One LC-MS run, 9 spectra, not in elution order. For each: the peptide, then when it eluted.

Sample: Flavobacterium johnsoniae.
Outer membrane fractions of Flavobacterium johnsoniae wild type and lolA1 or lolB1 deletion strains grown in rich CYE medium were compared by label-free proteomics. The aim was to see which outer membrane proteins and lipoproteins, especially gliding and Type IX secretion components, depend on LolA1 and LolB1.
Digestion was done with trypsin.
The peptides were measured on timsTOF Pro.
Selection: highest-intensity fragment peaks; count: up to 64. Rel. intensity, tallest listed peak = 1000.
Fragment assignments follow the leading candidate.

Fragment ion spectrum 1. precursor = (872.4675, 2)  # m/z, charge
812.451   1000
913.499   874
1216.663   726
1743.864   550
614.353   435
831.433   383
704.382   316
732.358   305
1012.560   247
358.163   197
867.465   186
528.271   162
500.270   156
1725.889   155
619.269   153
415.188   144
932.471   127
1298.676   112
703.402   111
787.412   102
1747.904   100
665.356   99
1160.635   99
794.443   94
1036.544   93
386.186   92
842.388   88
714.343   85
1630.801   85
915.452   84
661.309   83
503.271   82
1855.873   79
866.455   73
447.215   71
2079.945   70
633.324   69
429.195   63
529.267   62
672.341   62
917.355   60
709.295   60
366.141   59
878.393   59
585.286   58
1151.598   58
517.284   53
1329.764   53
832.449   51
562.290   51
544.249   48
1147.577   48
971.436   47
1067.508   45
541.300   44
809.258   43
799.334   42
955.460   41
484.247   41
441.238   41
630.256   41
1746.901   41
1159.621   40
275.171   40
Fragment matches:
* 614.353 = y5+
* 812.451 = y7+ +PT
* 913.499 = y8+ +T
* 1012.560 = y9+ +V
* 1159.621 = y10+ +F
* 1216.663 = y11+ +G
* 1329.764 = y12+ +L
* 787.412 = y14++ +DE
* 415.188 = b4+
* 528.271 = b5+ +L
* 585.286 = b6+ +G
* 732.358 = b7+ +F
* 831.433 = b8+ +V
* 932.471 = b9+ +T
* 500.270 = y4-NH3+
* 794.443 = y7-H2O+
* 714.343 = b7-H2O+
* 358.163 = DEL internal
ID: AVDELGFVTPTPIQEK
Match confidence: 99%
RT: 42.1 min

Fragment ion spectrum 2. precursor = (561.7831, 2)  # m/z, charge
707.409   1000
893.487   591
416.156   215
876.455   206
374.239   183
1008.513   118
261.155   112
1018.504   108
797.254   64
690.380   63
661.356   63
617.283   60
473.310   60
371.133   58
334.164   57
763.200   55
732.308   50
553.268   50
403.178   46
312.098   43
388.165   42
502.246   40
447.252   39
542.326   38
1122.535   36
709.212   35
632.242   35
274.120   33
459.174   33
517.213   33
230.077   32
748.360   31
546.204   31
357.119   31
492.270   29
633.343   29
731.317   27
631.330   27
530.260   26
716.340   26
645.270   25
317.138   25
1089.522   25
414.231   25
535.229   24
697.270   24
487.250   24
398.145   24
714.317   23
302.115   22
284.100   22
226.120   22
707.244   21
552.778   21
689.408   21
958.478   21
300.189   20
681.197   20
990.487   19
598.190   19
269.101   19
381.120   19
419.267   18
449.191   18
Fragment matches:
* 261.155 = y2+ +NK
* 374.239 = y3+ +I
* 473.310 = y4+ +V
* 707.409 = y6+ +FS
* 893.487 = y7+ +W
* 447.252 = y7++
* 1008.513 = y8+ +D
* 230.077 = b2+ +ND
* 416.156 = b3+ +W
* 542.326 = y5-H2O+
* 690.380 = y6-NH3+
* 876.455 = y7-NH3+
* 398.145 = b3-H2O+
* 632.242 = b5-H2O+
* 731.317 = b6-H2O+
* 388.165 = a3+
* 552.778 = p-H2O++
* 553.268 = p-NH3++
* 274.120 = DW-CO internal
* 300.189 = SVI internal
* 302.115 = DW internal
* 414.231 = SVIN internal
ID: NDWFSVINK
Match confidence: 99%
RT: 41.4 min

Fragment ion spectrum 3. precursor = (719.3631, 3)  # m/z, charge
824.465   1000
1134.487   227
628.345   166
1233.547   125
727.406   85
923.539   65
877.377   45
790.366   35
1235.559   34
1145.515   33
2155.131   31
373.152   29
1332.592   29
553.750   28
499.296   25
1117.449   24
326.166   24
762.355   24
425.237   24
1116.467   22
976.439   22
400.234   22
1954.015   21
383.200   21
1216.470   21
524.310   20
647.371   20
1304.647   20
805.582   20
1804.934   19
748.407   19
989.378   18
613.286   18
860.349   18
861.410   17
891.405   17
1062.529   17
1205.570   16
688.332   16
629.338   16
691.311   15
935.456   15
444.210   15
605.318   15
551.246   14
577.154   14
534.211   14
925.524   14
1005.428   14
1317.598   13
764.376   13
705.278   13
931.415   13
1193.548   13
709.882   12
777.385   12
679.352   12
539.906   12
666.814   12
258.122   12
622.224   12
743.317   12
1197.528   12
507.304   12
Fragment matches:
* 400.234 = y3+ +PQR
* 499.296 = y4+ +V
* 628.345 = y5+ +E
* 727.406 = y6+ +V
* 824.465 = y7+ +P
* 923.539 = y8+ +V
* 258.122 = b2+ +AW
* 373.152 = b3+ +D
* 891.405 = b8+
* 1005.428 = b9+ +N
* 1134.487 = b10+ +E
* 1233.547 = b11+ +V
* 666.814 = b12++ +V
* 383.200 = y3-NH3+
* 1116.467 = b10-H2O+
* 1117.449 = b10-NH3+
* 425.237 = EVVP internal
ID: AWDAGKFDNEVVPVEVPQR
Match confidence: 99%
RT: 38.7 min

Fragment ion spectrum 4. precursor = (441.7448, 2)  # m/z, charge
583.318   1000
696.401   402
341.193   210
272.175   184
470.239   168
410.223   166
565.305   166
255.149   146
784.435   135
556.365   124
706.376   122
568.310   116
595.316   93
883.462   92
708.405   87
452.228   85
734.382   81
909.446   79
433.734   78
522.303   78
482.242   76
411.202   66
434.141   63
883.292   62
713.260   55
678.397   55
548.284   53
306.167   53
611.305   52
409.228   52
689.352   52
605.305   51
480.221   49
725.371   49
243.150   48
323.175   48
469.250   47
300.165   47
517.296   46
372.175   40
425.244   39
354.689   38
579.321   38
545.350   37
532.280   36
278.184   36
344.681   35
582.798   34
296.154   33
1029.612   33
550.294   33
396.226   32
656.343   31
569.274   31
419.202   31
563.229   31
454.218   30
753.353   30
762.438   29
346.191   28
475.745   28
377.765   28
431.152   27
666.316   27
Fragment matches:
* 341.193 = y3+ +GHK
* 470.239 = y4+ +E
* 583.318 = y5+ +L
* 696.401 = y6+ +I
* 300.165 = b2+ +WI
* 452.228 = y4-H2O+
* 565.305 = y5-H2O+
* 678.397 = y6-H2O+
* 272.175 = a2+
ID: WILEGHK
Match confidence: 99%
RT: 23.1 min

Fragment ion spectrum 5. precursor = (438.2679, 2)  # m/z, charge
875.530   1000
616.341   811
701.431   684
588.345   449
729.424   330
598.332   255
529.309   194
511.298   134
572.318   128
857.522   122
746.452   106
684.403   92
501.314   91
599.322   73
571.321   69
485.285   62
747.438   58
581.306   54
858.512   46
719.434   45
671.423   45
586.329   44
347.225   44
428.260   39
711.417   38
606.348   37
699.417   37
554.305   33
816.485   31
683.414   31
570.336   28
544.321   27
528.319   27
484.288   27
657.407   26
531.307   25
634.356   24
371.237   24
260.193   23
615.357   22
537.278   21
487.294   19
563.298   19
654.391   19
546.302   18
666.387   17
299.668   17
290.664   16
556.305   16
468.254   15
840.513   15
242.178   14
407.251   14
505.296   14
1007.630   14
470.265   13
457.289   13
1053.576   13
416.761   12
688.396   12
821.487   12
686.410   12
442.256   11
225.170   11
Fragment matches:
* 260.193 = y2+ +LK
* 347.225 = y3+ +S
* 505.296 = y5+ +GT
* 606.348 = y6+ +T
* 719.434 = y7+ +L
* 371.237 = b3+ +RLT
* 428.260 = b4+ +G
* 529.309 = b5+ +T
* 616.341 = b6+ +S
* 729.424 = b7+ +L
* 487.294 = y5-H2O+
* 588.345 = y6-H2O+
* 701.431 = y7-H2O+
* 511.298 = b5-H2O+
* 598.332 = b6-H2O+
* 599.322 = b6-NH3+
* 299.668 = b6-H2O++
* 711.417 = b7-H2O+
* 501.314 = a5+
* 875.530 = p+
ID: RLTGTSLK
Match confidence: 99%
RT: 11.7 min

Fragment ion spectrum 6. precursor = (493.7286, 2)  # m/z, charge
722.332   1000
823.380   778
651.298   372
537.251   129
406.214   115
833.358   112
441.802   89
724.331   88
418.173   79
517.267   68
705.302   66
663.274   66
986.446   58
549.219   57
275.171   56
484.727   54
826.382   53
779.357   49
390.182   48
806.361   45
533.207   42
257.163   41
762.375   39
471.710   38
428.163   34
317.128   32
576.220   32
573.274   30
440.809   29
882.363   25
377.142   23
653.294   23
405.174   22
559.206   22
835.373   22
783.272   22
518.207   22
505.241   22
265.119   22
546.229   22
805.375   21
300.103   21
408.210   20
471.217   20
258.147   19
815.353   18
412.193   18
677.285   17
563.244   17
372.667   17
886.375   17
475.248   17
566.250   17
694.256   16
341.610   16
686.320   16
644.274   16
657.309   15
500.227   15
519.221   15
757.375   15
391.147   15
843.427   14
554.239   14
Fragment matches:
* 275.171 = y2+ +QK
* 406.214 = y3+ +M
* 537.251 = y4+ +M
* 651.298 = y5+ +N
* 722.332 = y6+ +A
* 823.380 = y7+ +T
* 412.193 = y7++
* 265.119 = b2+ +YT
* 257.163 = y2-H2O+
* 258.147 = y2-NH3+
* 705.302 = y6-NH3+
* 805.375 = y7-H2O+
* 806.361 = y7-NH3+
* 986.446 = p+
* 317.128 = ANM internal
* 391.147 = MMQ internal
* 418.173 = TANM internal
ID: YTANMMQK
Match confidence: 99%
RT: 16.2 min

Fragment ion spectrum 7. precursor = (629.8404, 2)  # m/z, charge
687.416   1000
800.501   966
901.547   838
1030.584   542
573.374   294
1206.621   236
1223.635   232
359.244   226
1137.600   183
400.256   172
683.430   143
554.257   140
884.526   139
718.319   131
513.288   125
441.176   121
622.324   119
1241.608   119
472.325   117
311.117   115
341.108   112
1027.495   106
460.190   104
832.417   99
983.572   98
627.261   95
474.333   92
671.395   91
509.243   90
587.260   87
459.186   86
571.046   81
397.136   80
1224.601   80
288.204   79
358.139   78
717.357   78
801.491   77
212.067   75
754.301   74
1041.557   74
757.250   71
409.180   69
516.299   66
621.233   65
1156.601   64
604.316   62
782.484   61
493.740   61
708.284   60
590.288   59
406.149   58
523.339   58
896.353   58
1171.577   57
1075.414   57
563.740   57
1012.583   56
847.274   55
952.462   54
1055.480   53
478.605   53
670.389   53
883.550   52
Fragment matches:
* 288.204 = y2+ +LR
* 359.244 = y3+ +A
* 472.325 = y4+ +L
* 573.374 = y5+ +T
* 687.416 = y6+ +N
* 800.501 = y7+ +I
* 901.547 = y8+ +T
* 1030.584 = y9+ +E
* 358.139 = b3+ +NNE
* 459.186 = b4+ +T
* 670.389 = y6-NH3+
* 782.484 = y7-H2O+
* 883.550 = y8-H2O+
* 884.526 = y8-NH3+
* 1012.583 = y9-H2O+
* 212.067 = b2-NH3+
* 341.108 = b3-NH3+
* 441.176 = b4-H2O+
* 554.257 = b5-H2O+
ID: NNETINTLALR
Match confidence: 99%
RT: 30.9 min

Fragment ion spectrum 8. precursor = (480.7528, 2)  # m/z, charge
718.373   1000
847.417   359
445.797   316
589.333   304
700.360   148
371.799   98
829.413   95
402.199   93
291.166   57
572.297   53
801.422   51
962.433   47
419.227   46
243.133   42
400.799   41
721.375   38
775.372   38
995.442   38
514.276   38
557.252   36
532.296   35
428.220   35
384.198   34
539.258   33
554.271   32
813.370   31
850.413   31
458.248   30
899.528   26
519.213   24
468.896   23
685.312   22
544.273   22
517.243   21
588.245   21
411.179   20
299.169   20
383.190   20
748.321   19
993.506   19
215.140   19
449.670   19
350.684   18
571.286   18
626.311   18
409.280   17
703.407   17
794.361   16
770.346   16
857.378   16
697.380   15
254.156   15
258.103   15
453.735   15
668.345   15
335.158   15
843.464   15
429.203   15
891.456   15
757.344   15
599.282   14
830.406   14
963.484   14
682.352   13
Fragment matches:
* 291.166 = y3+ +SGK
* 419.227 = y4+ +Q
* 589.333 = y6+ +GI
* 718.373 = y7+ +E
* 847.417 = y8+ +E
* 243.133 = b2+ +LE
* 429.203 = b4+ +EG
* 402.199 = y4-NH3+
* 572.297 = y6-NH3+
* 700.360 = y7-H2O+
* 350.684 = y7-H2O++
* 829.413 = y8-H2O+
* 215.140 = a2+
ID: LEEGIQSGK
Match confidence: 99%
RT: 13.2 min

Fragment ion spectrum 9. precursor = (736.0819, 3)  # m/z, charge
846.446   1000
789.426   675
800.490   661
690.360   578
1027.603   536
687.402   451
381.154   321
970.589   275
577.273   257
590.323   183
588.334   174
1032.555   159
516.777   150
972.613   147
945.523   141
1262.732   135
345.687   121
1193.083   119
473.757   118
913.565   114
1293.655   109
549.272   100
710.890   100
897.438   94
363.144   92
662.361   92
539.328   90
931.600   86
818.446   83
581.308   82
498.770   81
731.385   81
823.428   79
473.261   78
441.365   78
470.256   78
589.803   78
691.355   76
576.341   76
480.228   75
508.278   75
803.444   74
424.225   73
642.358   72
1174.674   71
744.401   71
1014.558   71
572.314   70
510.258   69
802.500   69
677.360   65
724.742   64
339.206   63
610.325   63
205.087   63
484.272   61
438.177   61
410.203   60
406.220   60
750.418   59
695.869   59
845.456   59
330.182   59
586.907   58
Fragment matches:
* 588.334 = y5+
* 687.402 = y6+ +V
* 800.490 = y7+ +L
* 913.565 = y8+ +I
* 970.589 = y9+ +G
* 1027.603 = y10+ +G
* 1174.674 = y11+ +F
* 381.154 = b3+ +HEN
* 577.273 = b5+ +PV
* 690.360 = b6+ +L
* 345.687 = b6++
* 789.426 = b7+ +V
* 846.446 = b8+ +G
* 945.523 = b9+ +V
* 473.261 = b9++
* 1032.555 = b10+ +S
* 516.777 = b10++
* 590.323 = b11++ +F
* 1293.655 = b13+ +GG
* 750.418 = y15-NH3++
* 363.144 = b3-H2O+
* 581.308 = b11-H2O++
* 662.361 = a6+
* 818.446 = a8+
ID: HENPVLVGVSFGGILVQEIAK
Match confidence: 99%
RT: 59.4 min